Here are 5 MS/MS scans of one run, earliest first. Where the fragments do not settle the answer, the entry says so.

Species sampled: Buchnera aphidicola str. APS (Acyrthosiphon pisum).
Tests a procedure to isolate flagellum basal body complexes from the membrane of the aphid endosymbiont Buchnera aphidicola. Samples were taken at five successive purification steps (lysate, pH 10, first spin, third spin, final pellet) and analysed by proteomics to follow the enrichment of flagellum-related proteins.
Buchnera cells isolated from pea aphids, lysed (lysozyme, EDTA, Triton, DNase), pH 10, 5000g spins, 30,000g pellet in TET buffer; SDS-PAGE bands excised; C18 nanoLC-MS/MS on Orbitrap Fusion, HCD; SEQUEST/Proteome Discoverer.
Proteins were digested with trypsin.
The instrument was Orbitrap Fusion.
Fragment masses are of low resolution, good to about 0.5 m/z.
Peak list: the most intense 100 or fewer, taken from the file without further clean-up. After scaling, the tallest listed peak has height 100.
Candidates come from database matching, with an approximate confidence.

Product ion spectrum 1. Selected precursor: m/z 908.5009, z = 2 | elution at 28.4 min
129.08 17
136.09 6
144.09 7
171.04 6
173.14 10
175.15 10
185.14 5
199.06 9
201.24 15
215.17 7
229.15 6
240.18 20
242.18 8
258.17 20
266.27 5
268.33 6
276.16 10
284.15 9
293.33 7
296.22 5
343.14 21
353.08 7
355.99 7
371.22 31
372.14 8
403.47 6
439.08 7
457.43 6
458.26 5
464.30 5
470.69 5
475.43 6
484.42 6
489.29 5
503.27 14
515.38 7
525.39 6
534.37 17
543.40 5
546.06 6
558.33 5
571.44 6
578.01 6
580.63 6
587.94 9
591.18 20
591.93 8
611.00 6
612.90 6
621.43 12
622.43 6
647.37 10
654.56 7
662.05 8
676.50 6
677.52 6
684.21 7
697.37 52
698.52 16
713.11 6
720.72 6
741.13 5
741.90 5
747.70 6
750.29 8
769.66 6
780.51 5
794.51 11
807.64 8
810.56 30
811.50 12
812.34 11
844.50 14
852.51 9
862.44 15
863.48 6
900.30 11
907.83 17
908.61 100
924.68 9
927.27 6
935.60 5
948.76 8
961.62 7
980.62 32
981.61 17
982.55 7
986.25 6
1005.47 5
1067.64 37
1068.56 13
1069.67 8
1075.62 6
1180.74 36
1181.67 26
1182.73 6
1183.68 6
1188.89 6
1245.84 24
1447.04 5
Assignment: LKESIGLNSANSINISR (prob. 0.90)
Fragment assignments: 175.15: y1, 242.18: b2, 343.14: a3, 353.08: b3-18, 371.22: b3, 372.14: b3+i, 489.29: y4, 543.40: a5, 571.44: b5, 961.62: y9, 1075.62: y10, 1245.84: y12

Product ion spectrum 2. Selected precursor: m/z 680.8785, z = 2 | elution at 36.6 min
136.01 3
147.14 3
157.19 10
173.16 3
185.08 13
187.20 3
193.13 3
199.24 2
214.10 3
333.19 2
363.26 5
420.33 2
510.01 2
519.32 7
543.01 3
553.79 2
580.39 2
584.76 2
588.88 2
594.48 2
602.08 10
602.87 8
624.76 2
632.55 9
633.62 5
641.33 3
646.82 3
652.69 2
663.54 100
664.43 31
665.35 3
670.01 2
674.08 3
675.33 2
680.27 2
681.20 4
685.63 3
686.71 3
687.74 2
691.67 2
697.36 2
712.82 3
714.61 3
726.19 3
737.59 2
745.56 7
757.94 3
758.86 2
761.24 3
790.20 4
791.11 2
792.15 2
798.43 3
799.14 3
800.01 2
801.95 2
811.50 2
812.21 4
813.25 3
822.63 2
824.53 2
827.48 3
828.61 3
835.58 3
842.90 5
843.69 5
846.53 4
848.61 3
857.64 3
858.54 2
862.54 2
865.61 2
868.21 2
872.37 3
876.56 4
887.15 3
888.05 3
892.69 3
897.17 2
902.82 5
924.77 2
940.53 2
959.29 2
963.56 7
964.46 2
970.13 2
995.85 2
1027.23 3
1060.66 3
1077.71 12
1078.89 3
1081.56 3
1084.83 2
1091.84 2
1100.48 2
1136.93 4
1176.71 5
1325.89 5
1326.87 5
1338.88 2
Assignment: ALVNSMIIGVSEK (prob. 0.99)
Fragment assignments: 147.14: y1, 157.19: a2, 185.08: b2, 363.26: y3, 519.32: y5, 632.55: y6, 745.56: y7, 824.53: b8-18, 876.56: y8, 963.56: y9, 964.46: y9+i, 1077.71: y10, 1078.89: y10+i, 1176.71: y11

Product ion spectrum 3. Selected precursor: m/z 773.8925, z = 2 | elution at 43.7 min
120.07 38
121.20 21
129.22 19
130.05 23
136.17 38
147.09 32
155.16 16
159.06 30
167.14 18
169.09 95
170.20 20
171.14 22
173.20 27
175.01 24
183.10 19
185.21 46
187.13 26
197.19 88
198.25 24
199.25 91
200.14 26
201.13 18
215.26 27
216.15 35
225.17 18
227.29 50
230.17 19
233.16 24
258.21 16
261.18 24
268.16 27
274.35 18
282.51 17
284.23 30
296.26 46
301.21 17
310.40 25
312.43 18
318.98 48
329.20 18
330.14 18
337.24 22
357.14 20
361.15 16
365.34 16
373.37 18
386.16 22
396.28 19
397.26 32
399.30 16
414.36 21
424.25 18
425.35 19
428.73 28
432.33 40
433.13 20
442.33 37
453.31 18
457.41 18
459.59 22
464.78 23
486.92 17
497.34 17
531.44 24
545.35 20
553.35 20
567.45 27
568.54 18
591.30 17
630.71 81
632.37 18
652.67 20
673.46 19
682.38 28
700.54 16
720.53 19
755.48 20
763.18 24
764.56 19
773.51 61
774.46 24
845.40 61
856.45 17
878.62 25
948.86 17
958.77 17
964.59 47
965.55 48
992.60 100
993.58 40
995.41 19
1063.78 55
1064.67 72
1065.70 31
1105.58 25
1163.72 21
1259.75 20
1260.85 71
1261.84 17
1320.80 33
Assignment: LLTNIFYDYEQK (prob. 0.99)
Fragment assignments: 120.07: Imm-F, 129.22: y1-18, 136.17: Imm-Y, 147.09: y1, 199.25: a2, 227.29: b2, 258.21: y2-17, 310.40: b3-18, 424.25: b4-18, 425.35: b4-17, 442.33: b4, 553.35: y8^2, 567.45: y4, 682.38: y5, 845.40: y6, 992.60: y7, 993.58: y7+i, 1105.58: y8, 1320.80: y10

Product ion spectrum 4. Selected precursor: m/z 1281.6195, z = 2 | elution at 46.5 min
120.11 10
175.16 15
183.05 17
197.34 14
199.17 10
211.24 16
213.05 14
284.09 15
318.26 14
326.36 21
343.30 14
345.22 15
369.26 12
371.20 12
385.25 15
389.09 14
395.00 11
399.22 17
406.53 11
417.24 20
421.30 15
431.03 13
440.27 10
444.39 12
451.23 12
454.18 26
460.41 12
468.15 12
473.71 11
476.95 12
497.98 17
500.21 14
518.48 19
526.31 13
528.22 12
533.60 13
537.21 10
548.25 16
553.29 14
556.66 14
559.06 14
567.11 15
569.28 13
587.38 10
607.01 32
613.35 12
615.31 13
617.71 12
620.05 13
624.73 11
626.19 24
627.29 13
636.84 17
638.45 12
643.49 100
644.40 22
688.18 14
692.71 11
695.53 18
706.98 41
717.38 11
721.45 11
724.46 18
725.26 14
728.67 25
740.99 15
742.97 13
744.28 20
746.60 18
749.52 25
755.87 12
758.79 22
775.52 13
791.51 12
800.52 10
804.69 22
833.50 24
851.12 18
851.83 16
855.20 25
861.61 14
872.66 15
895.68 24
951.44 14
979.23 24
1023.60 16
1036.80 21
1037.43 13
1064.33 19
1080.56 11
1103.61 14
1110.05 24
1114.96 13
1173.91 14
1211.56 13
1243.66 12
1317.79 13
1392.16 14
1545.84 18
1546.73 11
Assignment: TTDVTGSIELPEGIEM(ox)VMPGDNIK (prob. 0.65) / TTDVTGSIELPEGIEMVM(ox)PGDNIK (prob. 0.20)
The doubt is over which residue is modified.
Fragment assignments under the best match: 175.16: a2, 318.26: b3, 399.22: b4-18, 417.24: b4, 500.21: b5-18, 518.48: b5, 643.49: y6, 775.52: b8, 1243.66: b12, 1545.84: y14, 1546.73: y14+i

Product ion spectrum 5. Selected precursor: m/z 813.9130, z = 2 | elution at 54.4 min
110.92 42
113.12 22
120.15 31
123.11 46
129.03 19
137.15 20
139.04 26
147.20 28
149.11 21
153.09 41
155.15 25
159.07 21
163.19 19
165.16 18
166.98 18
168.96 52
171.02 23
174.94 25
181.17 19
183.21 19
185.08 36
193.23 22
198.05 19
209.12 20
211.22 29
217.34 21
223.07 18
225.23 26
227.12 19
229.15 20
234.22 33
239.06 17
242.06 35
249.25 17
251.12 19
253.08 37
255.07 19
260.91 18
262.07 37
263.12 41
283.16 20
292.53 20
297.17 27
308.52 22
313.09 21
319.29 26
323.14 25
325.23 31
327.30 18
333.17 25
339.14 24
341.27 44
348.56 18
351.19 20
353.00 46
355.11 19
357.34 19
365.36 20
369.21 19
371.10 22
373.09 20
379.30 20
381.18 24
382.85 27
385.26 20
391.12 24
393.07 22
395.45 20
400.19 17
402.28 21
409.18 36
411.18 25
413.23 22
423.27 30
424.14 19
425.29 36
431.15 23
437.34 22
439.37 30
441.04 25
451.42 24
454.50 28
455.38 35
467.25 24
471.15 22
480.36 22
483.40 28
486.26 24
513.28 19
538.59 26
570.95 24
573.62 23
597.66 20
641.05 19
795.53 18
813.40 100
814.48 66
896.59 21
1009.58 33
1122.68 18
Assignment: NFNEIIDMAVFSVK (prob. 0.90)
Fragment assignments: 120.15: Imm-F, 147.20: y1, 234.22: a2, 262.07: b2, 333.17: y3, 480.36: y4, 896.59: y8, 1009.58: y9, 1122.68: y10